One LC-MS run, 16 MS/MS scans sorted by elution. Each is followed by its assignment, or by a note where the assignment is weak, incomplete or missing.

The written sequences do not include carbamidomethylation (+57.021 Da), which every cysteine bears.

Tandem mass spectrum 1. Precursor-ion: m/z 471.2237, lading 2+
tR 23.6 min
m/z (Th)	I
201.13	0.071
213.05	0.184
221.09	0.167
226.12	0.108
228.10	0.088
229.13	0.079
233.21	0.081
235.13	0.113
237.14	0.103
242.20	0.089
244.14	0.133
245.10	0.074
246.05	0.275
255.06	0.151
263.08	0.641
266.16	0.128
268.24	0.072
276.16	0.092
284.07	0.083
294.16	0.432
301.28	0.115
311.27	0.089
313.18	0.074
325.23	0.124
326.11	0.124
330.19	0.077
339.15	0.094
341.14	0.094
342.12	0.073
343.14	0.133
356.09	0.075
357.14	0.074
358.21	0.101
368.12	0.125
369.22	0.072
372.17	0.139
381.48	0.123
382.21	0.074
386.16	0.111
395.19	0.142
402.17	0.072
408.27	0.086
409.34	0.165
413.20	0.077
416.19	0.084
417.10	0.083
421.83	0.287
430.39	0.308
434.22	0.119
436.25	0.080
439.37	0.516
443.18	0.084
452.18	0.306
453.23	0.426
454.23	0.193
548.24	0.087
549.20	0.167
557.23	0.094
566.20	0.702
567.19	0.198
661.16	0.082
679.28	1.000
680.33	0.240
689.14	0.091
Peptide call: DM(ox)INGTFK
Certainty: very strong, 99%
Fragment assignments:
679.28 y6
566.20 y5
263.08 b2
294.16 y2
452.18 y4
680.33 y6 isotope
567.19 y5 isotope
549.20 y5-NH3
395.19 y3
434.22 y4-H2O
276.16 y2-H2O
548.24 y5-H2O

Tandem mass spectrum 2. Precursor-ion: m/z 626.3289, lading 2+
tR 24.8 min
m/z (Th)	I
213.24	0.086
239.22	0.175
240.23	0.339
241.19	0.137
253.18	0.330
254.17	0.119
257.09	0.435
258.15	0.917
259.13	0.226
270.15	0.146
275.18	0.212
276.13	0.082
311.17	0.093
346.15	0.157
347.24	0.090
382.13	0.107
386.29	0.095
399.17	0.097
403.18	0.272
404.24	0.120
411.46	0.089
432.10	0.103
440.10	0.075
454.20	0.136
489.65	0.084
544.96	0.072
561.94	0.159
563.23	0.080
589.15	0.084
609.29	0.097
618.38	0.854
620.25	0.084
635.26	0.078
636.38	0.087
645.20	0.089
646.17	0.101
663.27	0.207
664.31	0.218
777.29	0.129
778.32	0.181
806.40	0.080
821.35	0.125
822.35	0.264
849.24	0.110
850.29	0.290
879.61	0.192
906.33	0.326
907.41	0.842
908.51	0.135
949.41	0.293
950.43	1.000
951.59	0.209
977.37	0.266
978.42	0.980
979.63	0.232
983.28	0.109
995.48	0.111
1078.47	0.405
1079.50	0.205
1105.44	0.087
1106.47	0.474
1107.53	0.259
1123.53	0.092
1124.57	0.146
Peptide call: LREYTWGAQK
Certainty: very strong, 99%
Fragment assignments:
257.09 y2-H2O
253.18 b2-NH3
906.33 b7
403.18 y4
977.37 b8
275.18 y2
663.27 b5
346.15 y3
270.15 b2
849.24 b6
382.13 b3-NH3
646.17 b5-NH3
399.17 b3
645.20 b5-H2O
1105.44 b9
589.15 y5
635.26 a5

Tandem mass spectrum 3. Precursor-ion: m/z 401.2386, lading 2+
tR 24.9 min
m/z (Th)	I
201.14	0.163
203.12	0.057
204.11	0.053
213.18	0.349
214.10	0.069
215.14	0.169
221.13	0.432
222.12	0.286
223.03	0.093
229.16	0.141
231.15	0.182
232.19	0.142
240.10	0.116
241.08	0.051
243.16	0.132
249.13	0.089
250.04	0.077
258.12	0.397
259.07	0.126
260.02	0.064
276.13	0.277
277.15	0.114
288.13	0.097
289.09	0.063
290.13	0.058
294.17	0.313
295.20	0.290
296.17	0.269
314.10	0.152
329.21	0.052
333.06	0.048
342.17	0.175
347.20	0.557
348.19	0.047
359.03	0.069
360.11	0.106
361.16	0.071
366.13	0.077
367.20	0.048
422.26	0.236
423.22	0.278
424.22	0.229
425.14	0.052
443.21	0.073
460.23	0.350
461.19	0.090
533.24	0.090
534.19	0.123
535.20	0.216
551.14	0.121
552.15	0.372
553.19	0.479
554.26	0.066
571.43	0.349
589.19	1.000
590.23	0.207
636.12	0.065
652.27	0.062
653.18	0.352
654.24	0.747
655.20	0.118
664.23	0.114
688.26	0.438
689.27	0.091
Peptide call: LVEIAEK
Certainty: weak, 50%
Runners-up: IVELAEK - weak, 50%
Fragment assignments (top candidate):
589.19 y5
347.20 y3
688.26 y6
460.23 y4
213.18 b2
276.13 y2
590.23 y5 isotope
342.17 b3
314.10 a3
689.27 y6 isotope
461.19 y4 isotope
443.21 y4-NH3
329.21 y3-H2O

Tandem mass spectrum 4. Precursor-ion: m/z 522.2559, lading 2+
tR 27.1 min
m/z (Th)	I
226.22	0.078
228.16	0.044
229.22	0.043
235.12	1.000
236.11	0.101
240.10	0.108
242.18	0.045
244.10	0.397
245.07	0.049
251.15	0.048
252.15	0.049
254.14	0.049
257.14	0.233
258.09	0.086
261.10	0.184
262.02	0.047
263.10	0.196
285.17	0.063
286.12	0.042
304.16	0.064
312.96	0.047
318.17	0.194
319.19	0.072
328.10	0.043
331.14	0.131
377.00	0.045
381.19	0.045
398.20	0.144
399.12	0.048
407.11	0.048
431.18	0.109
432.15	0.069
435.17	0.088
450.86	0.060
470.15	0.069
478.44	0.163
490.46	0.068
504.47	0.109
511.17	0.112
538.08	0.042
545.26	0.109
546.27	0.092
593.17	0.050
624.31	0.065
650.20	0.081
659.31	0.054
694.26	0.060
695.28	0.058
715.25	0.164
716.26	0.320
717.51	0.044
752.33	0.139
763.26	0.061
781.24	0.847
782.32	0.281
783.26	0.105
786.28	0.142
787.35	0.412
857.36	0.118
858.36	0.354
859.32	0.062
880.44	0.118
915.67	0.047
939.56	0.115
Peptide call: YVSTDFSPK
Certainty: very strong, 99%
Fragment assignments:
235.12 a2
781.24 y7
244.10 y2
263.10 b2
331.14 y3
880.44 y8
240.10 y4^2
763.26 y7-H2O
694.26 y6
593.17 y5

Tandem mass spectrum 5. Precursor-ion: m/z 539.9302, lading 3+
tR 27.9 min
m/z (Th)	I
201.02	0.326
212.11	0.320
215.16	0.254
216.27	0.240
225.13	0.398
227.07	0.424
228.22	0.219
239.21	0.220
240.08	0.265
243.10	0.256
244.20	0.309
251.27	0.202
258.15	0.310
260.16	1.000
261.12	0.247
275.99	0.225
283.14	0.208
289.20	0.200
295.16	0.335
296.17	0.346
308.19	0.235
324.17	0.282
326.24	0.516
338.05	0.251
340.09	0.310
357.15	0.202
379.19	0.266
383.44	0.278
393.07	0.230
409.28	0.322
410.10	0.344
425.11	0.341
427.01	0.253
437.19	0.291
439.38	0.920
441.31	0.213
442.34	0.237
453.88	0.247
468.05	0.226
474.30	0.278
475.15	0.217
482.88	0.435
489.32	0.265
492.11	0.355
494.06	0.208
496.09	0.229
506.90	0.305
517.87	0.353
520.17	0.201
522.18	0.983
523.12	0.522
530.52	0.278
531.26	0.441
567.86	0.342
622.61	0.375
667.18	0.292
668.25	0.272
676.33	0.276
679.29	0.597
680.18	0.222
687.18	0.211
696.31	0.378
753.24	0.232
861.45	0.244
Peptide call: ILEQSDAHDAYDLK
Certainty: strong, 90%
Fragment assignments:
260.16 y2
227.07 b2
696.31 y12^2
622.61 b11^2
567.86 y10^2
379.19 b7^2 or y10^3
861.45 y7
753.24 y13^2
357.15 y3-H2O

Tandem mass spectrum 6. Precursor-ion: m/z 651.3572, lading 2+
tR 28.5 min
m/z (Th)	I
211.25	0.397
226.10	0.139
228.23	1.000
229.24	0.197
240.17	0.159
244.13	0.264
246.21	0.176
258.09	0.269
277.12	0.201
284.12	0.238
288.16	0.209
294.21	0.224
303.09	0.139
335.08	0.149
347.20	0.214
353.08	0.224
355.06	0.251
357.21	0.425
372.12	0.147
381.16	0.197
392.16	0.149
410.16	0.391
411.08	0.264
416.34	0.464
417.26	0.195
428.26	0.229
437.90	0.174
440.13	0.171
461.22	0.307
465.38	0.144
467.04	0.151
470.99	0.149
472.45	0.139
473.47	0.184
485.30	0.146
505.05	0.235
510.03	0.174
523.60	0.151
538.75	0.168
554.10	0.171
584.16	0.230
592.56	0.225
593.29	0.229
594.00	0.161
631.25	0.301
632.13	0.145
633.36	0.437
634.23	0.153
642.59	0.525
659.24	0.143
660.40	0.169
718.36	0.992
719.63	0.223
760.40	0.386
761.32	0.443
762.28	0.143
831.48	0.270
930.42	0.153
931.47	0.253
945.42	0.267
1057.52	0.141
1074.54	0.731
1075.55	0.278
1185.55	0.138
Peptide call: VQENISGINTVK
Certainty: very strong, 99%
Fragment assignments:
228.23 b2
718.36 y7
1074.54 y10
642.59 precursor-H2O^2
416.34 y8^2
357.21 b3
461.22 y4
631.25 y6
1075.55 y10 isotope
831.48 y8
945.42 y9
584.16 b5
347.20 y3
473.47 y9^2
246.21 y2
470.99 b4
632.13 y6 isotope
1057.52 y10-NH3
1185.55 y11-NH3

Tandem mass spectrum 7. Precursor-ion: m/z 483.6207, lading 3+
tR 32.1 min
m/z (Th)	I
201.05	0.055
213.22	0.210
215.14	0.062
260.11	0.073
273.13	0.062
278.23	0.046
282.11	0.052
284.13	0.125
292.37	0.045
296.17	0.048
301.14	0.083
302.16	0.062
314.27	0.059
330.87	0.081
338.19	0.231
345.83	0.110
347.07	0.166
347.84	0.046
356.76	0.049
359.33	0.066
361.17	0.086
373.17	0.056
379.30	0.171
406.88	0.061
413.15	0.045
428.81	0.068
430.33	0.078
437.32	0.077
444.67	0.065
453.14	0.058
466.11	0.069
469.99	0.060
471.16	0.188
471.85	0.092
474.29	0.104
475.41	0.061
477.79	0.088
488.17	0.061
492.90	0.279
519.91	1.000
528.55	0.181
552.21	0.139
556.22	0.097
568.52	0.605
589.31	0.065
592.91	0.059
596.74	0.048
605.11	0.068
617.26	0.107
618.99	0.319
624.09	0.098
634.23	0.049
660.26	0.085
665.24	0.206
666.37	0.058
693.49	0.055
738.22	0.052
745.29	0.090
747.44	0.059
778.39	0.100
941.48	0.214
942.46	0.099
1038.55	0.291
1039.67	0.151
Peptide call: VLTPPPVKEEALR
Certainty: very strong, 99%
Fragment assignments:
519.91 y9^2
568.52 y10^2
618.99 y11^2
1038.55 y9
941.48 y8
213.22 b2
471.16 y4-NH3 or y8^2
379.30 y10^3
347.07 y9^3
1039.67 y9 isotope
617.26 y5
942.46 y8 isotope
745.29 y6
477.79 precursor-H2O^3
359.33 y3
488.17 y4
314.27 b3
373.17 y6^2
296.17 b3-H2O

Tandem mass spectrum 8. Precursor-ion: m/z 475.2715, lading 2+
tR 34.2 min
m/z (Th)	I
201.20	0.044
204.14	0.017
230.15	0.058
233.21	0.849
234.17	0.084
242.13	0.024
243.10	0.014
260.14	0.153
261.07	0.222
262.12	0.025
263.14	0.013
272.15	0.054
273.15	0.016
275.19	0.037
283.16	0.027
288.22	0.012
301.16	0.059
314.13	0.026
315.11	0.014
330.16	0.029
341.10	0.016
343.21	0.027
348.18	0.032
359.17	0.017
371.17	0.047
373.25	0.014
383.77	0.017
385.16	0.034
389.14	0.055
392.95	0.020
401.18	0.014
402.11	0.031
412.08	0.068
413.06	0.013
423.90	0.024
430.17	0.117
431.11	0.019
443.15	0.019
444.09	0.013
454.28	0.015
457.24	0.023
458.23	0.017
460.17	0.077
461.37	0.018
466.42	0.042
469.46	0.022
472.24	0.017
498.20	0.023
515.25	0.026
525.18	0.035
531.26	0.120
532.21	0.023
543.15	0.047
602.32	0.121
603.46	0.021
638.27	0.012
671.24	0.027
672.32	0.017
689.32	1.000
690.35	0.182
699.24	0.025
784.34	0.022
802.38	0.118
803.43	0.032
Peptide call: FLSAAAELK
Certainty: very strong, 99%
Fragment assignments:
689.32 y7
233.21 a2
261.07 b2
260.14 y2
602.32 y6
531.26 y5
802.38 y8
460.17 y4
389.14 y3
543.15 b6-H2O
371.17 y3-H2O
348.18 b3
803.43 b8
330.16 b3-H2O
671.24 y7-H2O
242.13 y2-H2O
532.21 y5 isotope
784.34 y8-H2O
603.46 y6 isotope
461.37 y4 isotope

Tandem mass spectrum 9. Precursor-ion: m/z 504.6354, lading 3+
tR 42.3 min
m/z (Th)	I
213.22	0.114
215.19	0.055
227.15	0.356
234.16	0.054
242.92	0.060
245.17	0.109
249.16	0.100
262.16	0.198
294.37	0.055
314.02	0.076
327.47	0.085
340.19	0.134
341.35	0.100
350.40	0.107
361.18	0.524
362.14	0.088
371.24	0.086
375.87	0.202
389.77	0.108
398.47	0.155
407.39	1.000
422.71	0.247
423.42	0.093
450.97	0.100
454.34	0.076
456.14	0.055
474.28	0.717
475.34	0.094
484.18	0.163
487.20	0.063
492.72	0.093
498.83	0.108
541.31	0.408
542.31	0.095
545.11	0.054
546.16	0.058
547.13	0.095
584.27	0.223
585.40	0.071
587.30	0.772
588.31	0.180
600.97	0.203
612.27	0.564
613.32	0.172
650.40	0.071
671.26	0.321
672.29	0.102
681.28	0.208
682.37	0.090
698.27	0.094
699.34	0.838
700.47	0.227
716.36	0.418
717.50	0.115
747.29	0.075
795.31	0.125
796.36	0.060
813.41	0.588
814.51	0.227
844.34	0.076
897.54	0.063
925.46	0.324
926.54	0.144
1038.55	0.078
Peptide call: RTLLGASPELLVSR
Certainty: very strong, 99%
Fragment assignments:
407.39 y7^2
699.34 b7
587.30 y5
474.28 y4
813.41 y7
612.27 b6
361.18 y3
716.36 y6
541.31 b5
925.46 b9
700.47 b7 isotope
814.51 y7 isotope
262.16 y2
588.31 y5 isotope
613.32 b6 isotope
484.18 b4
926.54 b9 isotope
717.50 y6 isotope
389.77 b8-H2O^2
498.83 precursor-H2O^3
350.40 b7^2
450.97 y8^2
542.31 b5 isotope
475.34 y4 isotope
362.14 y3 isotope
371.24 b3
1038.55 b10
454.34 b9-H2O^2
294.37 y5^2

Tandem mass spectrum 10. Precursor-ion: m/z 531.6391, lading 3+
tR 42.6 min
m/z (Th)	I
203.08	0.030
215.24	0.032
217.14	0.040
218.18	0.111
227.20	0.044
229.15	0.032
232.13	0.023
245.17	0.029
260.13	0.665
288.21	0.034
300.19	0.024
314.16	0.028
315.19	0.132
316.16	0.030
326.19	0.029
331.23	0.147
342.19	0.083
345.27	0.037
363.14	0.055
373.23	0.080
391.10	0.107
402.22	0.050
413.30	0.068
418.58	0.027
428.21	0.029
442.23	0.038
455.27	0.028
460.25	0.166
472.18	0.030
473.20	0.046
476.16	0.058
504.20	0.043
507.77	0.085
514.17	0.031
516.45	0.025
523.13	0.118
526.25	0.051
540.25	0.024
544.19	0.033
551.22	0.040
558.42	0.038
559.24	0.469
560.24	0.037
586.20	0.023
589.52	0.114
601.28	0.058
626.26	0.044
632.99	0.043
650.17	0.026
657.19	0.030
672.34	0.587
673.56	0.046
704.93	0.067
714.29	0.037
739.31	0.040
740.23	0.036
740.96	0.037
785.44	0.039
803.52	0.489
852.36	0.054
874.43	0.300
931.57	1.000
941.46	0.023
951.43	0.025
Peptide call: LAGSSPEVLISHIAAK
Certainty: strong, 90%
Fragment assignments:
589.52 y11^2
218.18 y2
704.93 y14^2
852.36 y8
402.22 y4
626.26 y6
632.99 y12^2
739.31 y7
951.43 y9

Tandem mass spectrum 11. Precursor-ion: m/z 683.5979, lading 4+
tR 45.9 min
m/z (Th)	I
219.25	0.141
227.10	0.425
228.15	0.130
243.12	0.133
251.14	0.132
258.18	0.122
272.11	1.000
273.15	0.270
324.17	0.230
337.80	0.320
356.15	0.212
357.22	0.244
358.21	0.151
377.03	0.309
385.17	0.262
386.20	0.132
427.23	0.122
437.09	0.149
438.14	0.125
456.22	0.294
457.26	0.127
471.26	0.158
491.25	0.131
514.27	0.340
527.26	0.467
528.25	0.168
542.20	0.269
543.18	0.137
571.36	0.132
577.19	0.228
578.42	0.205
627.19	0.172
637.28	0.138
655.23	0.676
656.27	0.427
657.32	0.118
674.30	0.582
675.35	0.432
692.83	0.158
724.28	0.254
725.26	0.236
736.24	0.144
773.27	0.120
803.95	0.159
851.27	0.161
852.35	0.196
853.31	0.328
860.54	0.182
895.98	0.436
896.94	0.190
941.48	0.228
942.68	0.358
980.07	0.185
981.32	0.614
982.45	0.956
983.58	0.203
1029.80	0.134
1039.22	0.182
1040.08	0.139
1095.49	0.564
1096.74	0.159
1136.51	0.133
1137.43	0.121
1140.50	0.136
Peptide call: AFDAHLPPGSEAEFHLAPAVFAAHTK
Certainty: strong, 90%
Fragment assignments:
272.11 b5^2
655.23 b6
674.30 y6
1095.49 y21^2
527.26 y5
895.98 b17^2
337.80 y6^2
456.22 y4
542.20 b5
385.17 y3
941.48 y9
980.07 b19^2
1039.22 y20^2
860.54 b16^2
528.25 y5 isotope
803.95 b15^2
637.28 b6-H2O
773.27 y7

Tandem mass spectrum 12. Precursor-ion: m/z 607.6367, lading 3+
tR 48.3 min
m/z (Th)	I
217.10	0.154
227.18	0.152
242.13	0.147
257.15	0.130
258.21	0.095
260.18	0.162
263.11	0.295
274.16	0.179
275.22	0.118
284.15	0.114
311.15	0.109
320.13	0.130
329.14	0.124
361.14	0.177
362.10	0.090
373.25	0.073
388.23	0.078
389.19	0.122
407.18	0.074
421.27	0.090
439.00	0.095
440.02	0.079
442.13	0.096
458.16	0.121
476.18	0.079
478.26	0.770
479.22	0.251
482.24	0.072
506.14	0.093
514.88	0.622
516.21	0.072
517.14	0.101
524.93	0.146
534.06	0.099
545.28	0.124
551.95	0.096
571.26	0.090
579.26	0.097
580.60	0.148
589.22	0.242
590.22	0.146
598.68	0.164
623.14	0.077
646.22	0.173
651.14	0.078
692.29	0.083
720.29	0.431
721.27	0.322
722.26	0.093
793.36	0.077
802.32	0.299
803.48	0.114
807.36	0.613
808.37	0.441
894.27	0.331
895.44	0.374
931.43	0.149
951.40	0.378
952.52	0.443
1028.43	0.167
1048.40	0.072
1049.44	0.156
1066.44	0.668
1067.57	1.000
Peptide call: FMCLVAAPEGVEELQK
Certainty: very strong, 99%
Fragment assignments:
514.88 y9^2
802.32 y7
646.22 y5
1028.43 y9
931.43 y8
257.15 y2-H2O
803.48 y7 isotope
517.14 y4
534.06 b4-H2O
579.26 b11-H2O^2
551.95 b4
439.00 b3
692.29 y13^2
651.14 b5
388.23 y3
793.36 b7
623.14 a5
373.25 y6^2

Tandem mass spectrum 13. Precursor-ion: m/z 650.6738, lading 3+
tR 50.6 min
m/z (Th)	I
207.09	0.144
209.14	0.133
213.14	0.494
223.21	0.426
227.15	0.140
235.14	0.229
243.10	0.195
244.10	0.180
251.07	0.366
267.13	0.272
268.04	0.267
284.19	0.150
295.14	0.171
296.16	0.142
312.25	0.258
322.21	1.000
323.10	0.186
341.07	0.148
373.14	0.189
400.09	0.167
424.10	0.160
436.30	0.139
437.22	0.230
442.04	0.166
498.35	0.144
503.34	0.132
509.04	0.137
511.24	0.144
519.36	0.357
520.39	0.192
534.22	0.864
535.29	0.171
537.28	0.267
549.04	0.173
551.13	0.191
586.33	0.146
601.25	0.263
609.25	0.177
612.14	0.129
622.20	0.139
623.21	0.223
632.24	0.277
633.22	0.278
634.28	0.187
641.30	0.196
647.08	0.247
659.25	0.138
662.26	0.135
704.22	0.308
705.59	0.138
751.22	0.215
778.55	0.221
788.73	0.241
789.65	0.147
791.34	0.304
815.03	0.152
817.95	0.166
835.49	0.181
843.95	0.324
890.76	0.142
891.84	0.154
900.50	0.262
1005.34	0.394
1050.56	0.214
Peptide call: IVVLTGAGMSTESGIPDFR
Certainty: very strong, 99%
Fragment assignments:
322.21 y2
534.22 y4
213.14 b2
704.22 y6
791.34 y7
312.25 b3
437.22 y3
535.29 y4 isotope
815.03 b17^2
284.19 a3
498.35 a5
511.24 y9^2

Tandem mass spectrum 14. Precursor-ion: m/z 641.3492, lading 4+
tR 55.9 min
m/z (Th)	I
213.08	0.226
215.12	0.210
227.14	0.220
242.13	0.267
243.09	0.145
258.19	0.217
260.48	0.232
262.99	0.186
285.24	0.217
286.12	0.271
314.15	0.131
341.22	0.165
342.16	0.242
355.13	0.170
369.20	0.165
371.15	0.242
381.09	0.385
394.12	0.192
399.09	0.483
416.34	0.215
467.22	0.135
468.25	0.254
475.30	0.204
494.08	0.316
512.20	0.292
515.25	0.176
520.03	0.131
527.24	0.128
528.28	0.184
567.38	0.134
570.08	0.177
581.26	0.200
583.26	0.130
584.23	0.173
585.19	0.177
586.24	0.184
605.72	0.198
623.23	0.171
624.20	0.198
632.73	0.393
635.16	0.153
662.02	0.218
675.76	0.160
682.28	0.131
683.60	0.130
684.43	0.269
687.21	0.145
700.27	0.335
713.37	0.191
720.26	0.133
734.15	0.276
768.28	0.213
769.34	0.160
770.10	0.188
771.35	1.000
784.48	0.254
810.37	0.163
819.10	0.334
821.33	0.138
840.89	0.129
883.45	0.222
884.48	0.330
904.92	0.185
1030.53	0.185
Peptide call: IIEQTIGEKLPEDFQTAEFLLK
Certainty: strong, 90%
Fragment assignments:
884.48 b8
734.15 b13^2
227.14 b2
585.19 b5
821.33 y7
467.22 b4-NH3
567.38 b5-H2O
720.26 y6

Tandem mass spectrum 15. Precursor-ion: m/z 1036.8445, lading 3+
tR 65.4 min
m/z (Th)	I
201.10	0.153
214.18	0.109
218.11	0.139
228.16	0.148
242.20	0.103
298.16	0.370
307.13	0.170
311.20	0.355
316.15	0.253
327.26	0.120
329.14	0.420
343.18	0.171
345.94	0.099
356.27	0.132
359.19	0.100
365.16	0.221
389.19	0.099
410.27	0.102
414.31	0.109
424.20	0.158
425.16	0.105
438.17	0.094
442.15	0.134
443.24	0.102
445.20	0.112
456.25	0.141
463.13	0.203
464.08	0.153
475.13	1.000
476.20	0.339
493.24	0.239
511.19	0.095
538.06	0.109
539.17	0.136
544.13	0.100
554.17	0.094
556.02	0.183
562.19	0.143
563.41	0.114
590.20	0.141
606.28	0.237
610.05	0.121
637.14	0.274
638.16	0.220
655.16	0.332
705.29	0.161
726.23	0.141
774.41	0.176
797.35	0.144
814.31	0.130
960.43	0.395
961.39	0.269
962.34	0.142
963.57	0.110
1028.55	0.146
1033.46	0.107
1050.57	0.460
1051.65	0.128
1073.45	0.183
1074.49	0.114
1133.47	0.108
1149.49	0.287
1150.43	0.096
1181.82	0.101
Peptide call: DTVFVPIHWADAQNVNDLIGEALDPACK
Certainty: strong, 90%
Fragment assignments:
475.13 y4
960.43 y9
298.16 b3-H2O
476.20 y4 isotope
961.39 y9 isotope
316.15 b3
463.13 b4
1073.45 y10
774.41 y7
307.13 y2
562.19 b5
590.20 y5
1074.49 y10 isotope
445.20 b4-H2O

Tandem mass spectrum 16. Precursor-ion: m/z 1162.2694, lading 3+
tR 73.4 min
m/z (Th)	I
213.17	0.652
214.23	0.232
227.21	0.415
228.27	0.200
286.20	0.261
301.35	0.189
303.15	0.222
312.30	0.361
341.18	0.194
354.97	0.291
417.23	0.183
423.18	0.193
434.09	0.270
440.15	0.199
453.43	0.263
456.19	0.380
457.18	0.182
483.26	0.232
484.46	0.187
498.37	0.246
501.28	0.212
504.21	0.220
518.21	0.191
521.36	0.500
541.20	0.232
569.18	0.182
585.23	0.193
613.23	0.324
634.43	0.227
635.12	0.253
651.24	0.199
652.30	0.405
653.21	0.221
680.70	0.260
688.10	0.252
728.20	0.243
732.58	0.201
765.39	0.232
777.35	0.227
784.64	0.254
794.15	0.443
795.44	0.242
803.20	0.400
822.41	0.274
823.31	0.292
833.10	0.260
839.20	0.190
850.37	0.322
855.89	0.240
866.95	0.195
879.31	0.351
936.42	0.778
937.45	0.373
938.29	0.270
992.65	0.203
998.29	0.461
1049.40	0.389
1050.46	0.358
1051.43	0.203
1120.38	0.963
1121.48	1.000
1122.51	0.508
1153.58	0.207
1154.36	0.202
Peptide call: LINDLENYELRETILYTGTIALNGMLSMGAR
Certainty: strong, 90%
Fragment assignments:
1120.38 y11
936.42 y9
521.36 y5
227.21 b2
1049.40 y10
456.19 b4
937.45 y9 isotope
822.41 y8
434.09 y4
286.20 y3-NH3
795.44 b7-NH3
765.39 y7
634.43 y6
303.15 y3
504.21 y5-NH3
341.18 b3
417.23 y4-NH3
569.18 b5

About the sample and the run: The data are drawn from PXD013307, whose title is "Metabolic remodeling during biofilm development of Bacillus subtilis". The biological material was derived from Bacillus subtilis subsp. subtilis NCIB 3610 = ATCC 6051 = DSM 10. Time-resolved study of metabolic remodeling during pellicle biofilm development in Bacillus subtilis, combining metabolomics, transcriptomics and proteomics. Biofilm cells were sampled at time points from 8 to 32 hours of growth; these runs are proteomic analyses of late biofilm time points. Enzyme: trypsin. Dissociation method: HCD. Fragments were measured at unit resolution, so match them within 0.5 m/z.